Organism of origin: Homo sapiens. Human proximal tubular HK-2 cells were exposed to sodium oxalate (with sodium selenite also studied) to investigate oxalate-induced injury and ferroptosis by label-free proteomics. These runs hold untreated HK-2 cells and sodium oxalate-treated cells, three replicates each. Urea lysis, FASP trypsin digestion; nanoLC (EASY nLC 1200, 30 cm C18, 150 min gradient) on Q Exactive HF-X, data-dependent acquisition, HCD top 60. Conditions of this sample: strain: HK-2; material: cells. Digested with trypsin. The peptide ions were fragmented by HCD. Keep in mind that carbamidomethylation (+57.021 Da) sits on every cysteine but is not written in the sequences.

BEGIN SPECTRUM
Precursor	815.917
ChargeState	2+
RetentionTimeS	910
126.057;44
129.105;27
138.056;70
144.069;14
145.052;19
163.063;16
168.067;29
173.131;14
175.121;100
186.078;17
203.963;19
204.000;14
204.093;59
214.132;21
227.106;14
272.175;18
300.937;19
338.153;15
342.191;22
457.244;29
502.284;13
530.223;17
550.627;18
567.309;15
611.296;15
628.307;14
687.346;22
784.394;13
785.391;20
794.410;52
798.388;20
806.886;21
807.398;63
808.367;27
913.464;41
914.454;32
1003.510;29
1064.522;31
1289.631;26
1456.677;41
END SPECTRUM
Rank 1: GRQPGAPGGPQPPGSDR (prob. 90%)
Mods: none
Cleavages seen: 5 of 16
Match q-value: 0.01
Species: Homo sapiens
Observed mass: 1629.819 Da
Residues whose order the peaks leave open: G1-R2, P4-A6, P7-Q11, P12-D16
Peak assignments: y1 at 175.121, y6 at 628.307, y11 at 1064.522, y14 at 1289.631, b2 at 214.132, b3 at 342.191, b6 at 567.309, b11 at 1003.510, b16 at 1456.677, p-NH3++ at 807.398